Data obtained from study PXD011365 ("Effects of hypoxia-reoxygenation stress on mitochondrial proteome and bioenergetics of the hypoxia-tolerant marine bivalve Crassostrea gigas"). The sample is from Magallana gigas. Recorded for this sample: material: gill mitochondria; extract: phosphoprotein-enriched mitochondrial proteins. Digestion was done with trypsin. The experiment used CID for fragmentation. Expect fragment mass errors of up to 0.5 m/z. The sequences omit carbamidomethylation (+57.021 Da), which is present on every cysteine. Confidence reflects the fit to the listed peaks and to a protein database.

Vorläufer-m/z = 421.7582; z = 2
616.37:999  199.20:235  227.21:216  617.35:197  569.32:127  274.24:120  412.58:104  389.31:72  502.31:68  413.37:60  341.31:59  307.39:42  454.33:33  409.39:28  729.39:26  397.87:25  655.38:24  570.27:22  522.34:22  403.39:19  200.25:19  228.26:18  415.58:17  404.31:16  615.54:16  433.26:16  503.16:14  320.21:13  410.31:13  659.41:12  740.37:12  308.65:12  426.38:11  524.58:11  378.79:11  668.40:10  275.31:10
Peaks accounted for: 274.24 = y2, 389.31 = y3, 502.31 = y4, 616.37 = y5, 729.39 = y6, 227.21 = b2, 341.31 = b3, 454.33 = b4, 569.32 = b5, 199.20 = a2, 412.58 = precursor-18^2, 503.16 = y4 13C, 570.27 = b5 13C, 617.35 = y5 13C
Sequence: LINIDVR
Est. probability: 99%
Modifications: none
Precursor error: -0.4 ppm
Explained intensity: 84%
Cleavages seen: 5 of 6
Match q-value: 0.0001
Order not shown by the fragments: V6-R7